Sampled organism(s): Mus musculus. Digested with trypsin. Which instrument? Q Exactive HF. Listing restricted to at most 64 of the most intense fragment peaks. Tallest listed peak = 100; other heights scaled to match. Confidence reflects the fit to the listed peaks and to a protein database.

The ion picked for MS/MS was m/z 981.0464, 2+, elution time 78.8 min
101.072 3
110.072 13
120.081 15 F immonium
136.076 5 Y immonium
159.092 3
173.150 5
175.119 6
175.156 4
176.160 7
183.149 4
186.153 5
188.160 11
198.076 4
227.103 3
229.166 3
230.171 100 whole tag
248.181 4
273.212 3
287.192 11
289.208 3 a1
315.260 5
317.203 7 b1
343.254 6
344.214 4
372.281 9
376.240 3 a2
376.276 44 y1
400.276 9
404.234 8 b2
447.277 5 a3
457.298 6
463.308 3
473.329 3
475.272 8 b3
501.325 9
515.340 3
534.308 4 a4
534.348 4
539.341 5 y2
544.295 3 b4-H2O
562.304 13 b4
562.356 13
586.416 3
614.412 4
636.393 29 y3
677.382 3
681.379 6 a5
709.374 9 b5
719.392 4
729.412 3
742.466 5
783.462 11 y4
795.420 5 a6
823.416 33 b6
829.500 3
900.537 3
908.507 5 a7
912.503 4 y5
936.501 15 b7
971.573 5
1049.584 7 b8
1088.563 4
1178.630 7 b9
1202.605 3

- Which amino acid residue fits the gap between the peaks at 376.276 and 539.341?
  Between the peaks lies a gap of 163.065, matching tyrosine (Y), for which the residue mass is 163.063.

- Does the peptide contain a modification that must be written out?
  Yes, it bears a TMT 6/10/11-plex tag on the N-terminus and a TMT 6/10/11-plex tag on K13.

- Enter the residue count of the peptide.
  The peptide has 13 residues.

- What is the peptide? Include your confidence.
  (tmt)-SSASFNIIEFPYK(tmt)
Conf.: 99%
Next best: none close

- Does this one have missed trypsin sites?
  No site was missed.

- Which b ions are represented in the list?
  b1, b2, b3, b4, b5, b6, b7, b8 and b9.

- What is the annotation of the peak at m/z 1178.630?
  m/z 1178.630 is due to b9, that is, the first 9 residues (SSASFNIIE), charge 1+.

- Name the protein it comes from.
  Integrin alpha-V (Itgav, P43406), residues 948 to 960.